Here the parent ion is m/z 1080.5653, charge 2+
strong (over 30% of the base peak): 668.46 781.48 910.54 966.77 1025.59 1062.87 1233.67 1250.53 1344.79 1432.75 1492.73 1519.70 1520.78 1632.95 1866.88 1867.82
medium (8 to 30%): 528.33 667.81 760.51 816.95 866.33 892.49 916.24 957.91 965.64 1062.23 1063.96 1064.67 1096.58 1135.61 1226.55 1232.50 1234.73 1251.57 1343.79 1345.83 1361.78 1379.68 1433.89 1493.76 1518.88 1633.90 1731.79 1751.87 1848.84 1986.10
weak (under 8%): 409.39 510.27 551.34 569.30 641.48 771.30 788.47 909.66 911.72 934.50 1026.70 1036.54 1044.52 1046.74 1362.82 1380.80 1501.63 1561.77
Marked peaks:
* 409.39 = y3
* 668.46 = y6
* 781.48 = y7
* 910.54 = y8
* 1025.59 = y9
* 1096.58 = y10
* 1233.67 = y11
* 1361.78 = y12
* 1432.75 = y13
* 1519.70 = y14
* 760.51 = y14 2+
* 1632.95 = y15
* 816.95 = y15 2+
* 1731.79 = y16
* 916.24 = y17 2+
* 966.77 = y18 2+
* 528.33 = b5
* 641.48 = b6
* 1064.67 = b10
* 1135.61 = b11
* 1250.53 = b12
* 1379.68 = b13
* 1492.73 = b14
* 1751.87 = b17
* 1866.88 = b18
* 892.49 = y8-H2O
* 1343.79 = y12-H2O
* 1501.63 = y14-H2O
* 510.27 = b5-H2O
* 909.66 = b9-H2O
* 1046.74 = b10-H2O
* 1232.50 = b12-H2O
* 1561.77 = b15-H2O
* 1848.84 = b18-H2O
* 771.30 = a8
* 1036.54 = a10
* 911.72 = y8 13C
* 1026.70 = y9 13C
* 1234.73 = y11 13C
* 1251.57 = b12 13C
* 1380.80 = b13 13C
* 1433.89 = y13 13C
* 1493.76 = b14 13C
* 1520.78 = y14 13C
* 1633.90 = y15 13C
* 1867.82 = b18 13C
Putative peptide: IDTVVISAQHADEISTADLR[Label:13C(6)], probability 0.99
Monoisotopic mass: 2159.1166 Da | Precursor error: -0.2 ppm | Share of listed intensity explained: 81% | Cleavages seen: 15 of 19 | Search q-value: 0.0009 | Protein match: S-adenosylmethionine synthase 2 (SAM2, P19358) | Measured neutral mass: 2159.116 Da

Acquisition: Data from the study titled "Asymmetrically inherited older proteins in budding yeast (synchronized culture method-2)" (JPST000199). Organism: Saccharomyces cerevisiae. Digested with trypsin. Note that the instrument was LTQ Orbitrap. The fragment scans are low resolution (about ±0.5 m/z).